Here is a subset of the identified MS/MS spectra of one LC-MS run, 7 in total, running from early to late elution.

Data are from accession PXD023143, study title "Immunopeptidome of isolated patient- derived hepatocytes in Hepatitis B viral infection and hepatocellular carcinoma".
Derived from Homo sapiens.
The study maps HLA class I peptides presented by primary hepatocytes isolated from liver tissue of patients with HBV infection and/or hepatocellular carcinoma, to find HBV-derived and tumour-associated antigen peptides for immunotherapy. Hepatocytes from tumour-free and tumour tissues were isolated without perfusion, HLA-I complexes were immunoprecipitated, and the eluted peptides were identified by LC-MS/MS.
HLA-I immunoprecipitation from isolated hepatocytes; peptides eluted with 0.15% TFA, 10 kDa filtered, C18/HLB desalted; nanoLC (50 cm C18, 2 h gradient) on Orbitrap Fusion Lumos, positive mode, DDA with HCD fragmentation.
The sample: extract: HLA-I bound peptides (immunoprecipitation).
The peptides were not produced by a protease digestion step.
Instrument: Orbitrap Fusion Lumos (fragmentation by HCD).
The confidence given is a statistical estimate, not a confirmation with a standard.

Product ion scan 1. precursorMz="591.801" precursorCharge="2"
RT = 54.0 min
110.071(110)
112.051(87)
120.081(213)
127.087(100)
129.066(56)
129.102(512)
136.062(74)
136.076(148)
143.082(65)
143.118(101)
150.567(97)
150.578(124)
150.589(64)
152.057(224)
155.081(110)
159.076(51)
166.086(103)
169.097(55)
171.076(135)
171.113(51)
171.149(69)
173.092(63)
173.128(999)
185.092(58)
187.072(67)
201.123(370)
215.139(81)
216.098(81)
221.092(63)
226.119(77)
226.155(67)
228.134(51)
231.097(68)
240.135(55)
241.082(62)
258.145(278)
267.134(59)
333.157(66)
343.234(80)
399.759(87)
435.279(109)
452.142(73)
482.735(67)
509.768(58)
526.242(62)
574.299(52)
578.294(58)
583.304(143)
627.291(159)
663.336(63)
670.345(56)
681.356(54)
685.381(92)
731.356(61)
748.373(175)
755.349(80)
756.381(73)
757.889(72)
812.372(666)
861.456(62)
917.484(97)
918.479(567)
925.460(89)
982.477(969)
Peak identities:
  166.09 y1
  526.24 y4
  627.29 y5
  755.35 y6
  812.37 y7
  925.46 y8
  982.48 y9
  201.12 b2
  258.15 b3
  748.37 y7-CH4SO
  861.46 y8-CH4SO
  918.48 y9-CH4SO
  482.74 y9-H2O 2+
  240.14 b3-H2O
  173.13 a2
  143.12 internal-GL-CO
  171.11 internal-GL
  228.13 internal-GLG
  120.08 imm. F
Likeliest peptide: TVGLGQTRM(ox)GF
Posterior probability: 99%
Close rivals: none
Modifications: oxidation on M9
Explained intensity: 55%
Cleavages seen: 7 of 10
Protein's organism: Homo sapiens

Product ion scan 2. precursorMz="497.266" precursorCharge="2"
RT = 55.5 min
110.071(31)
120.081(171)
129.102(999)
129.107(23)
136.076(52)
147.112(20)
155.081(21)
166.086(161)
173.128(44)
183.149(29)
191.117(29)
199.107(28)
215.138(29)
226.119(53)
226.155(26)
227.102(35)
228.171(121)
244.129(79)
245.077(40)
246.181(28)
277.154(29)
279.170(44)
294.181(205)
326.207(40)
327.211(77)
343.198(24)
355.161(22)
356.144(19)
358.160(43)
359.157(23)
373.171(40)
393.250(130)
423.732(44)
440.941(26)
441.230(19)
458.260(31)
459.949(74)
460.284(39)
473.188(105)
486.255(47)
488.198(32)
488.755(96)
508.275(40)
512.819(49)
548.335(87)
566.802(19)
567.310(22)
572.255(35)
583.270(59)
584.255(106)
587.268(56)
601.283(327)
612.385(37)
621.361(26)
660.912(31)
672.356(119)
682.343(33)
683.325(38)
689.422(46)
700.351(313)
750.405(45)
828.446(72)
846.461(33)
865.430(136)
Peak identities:
  166.09 y1
  294.18 y2
  393.25 y3
  508.28 y4
  621.36 y5
  750.41 y6
  865.43 y7
  244.13 b2
  373.17 b3
  486.26 b4
  601.28 b5
  700.35 b6
  828.45 b7
  277.15 y2-NH3
  226.12 b2-H2O
  227.10 b2-NH3
  355.16 b3-H2O
  356.14 b3-NH3
  583.27 b5-H2O
  584.26 b5-NH3
  682.34 b6-H2O
  683.33 b6-NH3
  458.26 a4
  672.36 a6
  488.76 parent-NH3 2+
  228.17 internal-VK
  245.08 internal-DE
  343.20 internal-DVK
  358.16 internal-DEI
  473.19 internal-DEID
  120.08 imm. F
Likeliest peptide: KDEIDVKF
Posterior probability: 99%
Close rivals: none
Modifications: none
Explained intensity: 56%
Cleavages seen: 7 of 7
Protein's organism: Homo sapiens

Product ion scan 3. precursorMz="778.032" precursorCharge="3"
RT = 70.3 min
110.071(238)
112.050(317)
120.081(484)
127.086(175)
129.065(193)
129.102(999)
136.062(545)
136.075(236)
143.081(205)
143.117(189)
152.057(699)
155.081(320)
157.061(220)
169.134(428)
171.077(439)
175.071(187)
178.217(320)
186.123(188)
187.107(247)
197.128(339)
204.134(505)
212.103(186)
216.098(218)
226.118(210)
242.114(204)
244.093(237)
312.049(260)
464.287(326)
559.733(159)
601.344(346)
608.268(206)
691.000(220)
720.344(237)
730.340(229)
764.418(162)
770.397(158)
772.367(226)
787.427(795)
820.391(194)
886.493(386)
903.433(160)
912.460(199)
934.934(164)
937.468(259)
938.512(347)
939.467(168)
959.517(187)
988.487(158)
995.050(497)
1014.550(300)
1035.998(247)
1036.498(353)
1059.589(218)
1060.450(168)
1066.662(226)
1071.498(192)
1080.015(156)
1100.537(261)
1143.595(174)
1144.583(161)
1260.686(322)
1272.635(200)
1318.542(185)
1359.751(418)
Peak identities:
  204.13 y2
  464.29 y4
  601.34 y5
  787.43 y6
  886.49 y7
  1014.55 y8
  1143.60 y9
  1272.64 y10
  1036.00 y17 2+
  691.00 y17 3+
  175.07 b2
  730.34 b7
  1060.45 b10
  1318.54 b12
  129.10 y1-H2O
  186.12 y2-H2O
  187.11 y2-NH3
  770.40 y6-NH3
  157.06 b2-H2O
  244.09 b3-H2O
  110.07 imm. H
  120.08 imm. F
  1036.50 y17 2+ isotope
Likeliest peptide: SSSPNKESNEEEQVWHFLGK
Posterior probability: 99%
Close rivals: none
Modifications: none
Explained intensity: 41%
Cleavages seen: 11 of 19
Protein's organism: Homo sapiens

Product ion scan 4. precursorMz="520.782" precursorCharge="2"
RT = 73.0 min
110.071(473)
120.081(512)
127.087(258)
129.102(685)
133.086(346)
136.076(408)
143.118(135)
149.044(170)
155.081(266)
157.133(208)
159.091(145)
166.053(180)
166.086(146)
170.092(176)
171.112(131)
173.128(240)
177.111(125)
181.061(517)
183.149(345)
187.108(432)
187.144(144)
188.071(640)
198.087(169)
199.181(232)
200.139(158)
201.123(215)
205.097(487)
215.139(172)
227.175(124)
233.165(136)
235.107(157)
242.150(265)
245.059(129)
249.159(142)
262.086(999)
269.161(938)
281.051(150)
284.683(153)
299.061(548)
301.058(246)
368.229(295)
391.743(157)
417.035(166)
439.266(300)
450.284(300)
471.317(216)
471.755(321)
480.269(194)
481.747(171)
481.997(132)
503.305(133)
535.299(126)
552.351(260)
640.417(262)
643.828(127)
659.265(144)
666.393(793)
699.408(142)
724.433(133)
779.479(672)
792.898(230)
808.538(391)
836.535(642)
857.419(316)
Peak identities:
  269.16 y2
  368.23 y3
  439.27 y4
  552.35 y5
  666.39 y6
  779.48 y7
  262.09 b2
  198.09 b2-CH4SO
  245.06 b2-NH3
  110.07 imm. H
Likeliest peptide: NM(ox)LNLAVHL
Posterior probability: 99%
Close rivals: none
Modifications: oxidation on M2
Explained intensity: 27%
Cleavages seen: 6 of 8
Protein's organism: Homo sapiens

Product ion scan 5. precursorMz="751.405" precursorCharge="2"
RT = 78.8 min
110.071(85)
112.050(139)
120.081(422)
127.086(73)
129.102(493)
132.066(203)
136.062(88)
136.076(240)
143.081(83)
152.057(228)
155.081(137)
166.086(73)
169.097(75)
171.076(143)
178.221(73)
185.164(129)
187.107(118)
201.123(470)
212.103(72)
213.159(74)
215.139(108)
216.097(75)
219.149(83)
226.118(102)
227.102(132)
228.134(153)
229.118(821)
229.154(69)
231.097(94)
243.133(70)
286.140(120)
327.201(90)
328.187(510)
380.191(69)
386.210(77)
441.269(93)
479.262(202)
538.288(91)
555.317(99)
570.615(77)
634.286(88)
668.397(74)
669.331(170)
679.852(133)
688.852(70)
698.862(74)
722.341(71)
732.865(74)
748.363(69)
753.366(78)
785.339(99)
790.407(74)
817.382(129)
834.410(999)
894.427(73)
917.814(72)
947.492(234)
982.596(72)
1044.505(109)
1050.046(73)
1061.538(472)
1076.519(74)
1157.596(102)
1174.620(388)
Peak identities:
  166.09 y1
  834.41 y7
  947.49 y8
  1061.54 y9
  1174.62 y10
  229.12 b2
  328.19 b3
  441.27 b4
  555.32 b5
  668.40 b6
  817.38 y7-NH3
  1044.51 y9-NH3
  1157.60 y10-NH3
  538.29 b5-NH3
  201.12 a2
  185.16 internal-LV-CO
  212.10 internal-PN
  213.16 internal-LV
  216.10 internal-NT
  228.13 internal-IN
  327.20 internal-VIN
  669.33 internal-PNNNTK
  120.08 imm. F
Likeliest peptide: DLVINLPNNNTKF
Posterior probability: 99%
Close rivals: none
Modifications: none
Explained intensity: 56%
Cleavages seen: 6 of 12
Protein's organism: Homo sapiens

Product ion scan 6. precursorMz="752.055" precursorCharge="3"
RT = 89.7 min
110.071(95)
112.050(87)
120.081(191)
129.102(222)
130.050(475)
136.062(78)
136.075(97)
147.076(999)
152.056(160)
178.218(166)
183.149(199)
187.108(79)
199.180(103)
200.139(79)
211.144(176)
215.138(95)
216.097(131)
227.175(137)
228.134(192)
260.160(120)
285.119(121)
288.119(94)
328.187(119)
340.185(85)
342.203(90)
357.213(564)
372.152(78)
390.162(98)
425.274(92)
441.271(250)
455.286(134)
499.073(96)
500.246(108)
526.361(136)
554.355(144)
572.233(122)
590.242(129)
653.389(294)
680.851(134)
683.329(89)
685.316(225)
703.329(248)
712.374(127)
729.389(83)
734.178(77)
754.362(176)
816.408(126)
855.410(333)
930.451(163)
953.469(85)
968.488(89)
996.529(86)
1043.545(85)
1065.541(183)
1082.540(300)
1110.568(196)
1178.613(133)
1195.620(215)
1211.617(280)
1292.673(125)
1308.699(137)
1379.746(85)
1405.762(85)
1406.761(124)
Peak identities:
  147.08 y1
  260.16 y2
  357.21 y3
  712.37 y6
  996.53 y9
  1110.57 y10
  1211.62 y11
  390.16 b4
  590.24 b6
  703.33 b7
  816.41 b8
  930.45 b9
  1043.55 b10
  130.05 y1-NH3
  340.19 y3-NH3
  285.12 b3-H2O
  372.15 b4-H2O
  572.23 b6-H2O
  685.32 b7-H2O
  183.15 internal-PL-CO
  199.18 internal-LL-CO
  200.14 internal-LN-CO
  211.14 internal-PL
  215.14 internal-IT
  216.10 internal-SQ
  227.18 internal-LL
  228.13 internal-LN
  288.12 internal-SEA
  110.07 imm. H
  120.08 imm. F
Likeliest peptide: SSQSEALLNITNNGIHFAPLQ
Posterior probability: 99%
Close rivals: none
Modifications: none
Explained intensity: 55%
Cleavages seen: 12 of 20
Protein's organism: Homo sapiens

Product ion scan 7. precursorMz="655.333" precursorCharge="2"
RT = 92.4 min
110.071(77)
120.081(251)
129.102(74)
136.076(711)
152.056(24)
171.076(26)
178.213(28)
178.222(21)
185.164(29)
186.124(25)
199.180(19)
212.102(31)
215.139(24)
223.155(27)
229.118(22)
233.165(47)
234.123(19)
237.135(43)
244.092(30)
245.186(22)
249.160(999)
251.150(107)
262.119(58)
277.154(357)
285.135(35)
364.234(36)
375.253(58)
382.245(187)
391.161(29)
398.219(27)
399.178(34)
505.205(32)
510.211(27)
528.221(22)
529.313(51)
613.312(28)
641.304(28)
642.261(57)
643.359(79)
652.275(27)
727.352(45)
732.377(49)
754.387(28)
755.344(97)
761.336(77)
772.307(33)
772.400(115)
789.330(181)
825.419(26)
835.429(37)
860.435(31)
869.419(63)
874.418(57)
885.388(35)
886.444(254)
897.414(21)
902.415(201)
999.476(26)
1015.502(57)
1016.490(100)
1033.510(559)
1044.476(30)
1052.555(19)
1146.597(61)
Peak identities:
  245.19 y2
  382.25 y3
  529.31 y4
  643.36 y5
  772.40 y6
  886.44 y7
  1033.51 y8
  1146.60 y9
  277.15 b2
  364.23 y3-H2O
  754.39 y6-H2O
  869.42 y7-NH3
  1015.50 y8-H2O
  1016.49 y8-NH3
  249.16 a2
  223.16 internal-HL-CO
  234.12 internal-FN-CO
  244.09 internal-NE
  251.15 internal-HL
  262.12 internal-FN
  285.14 internal-FH
  391.16 internal-FNE
  398.22 internal-FHL
  399.18 internal-NFH
  505.21 internal-FNEN
  528.22 internal-ENFH
  110.07 imm. H
  120.08 imm. F
  136.08 imm. Y
Likeliest peptide: YLFNENFHLL
Posterior probability: 99%
Close rivals: none
Modifications: none
Explained intensity: 73%
Cleavages seen: 8 of 9
Protein's organism: Homo sapiens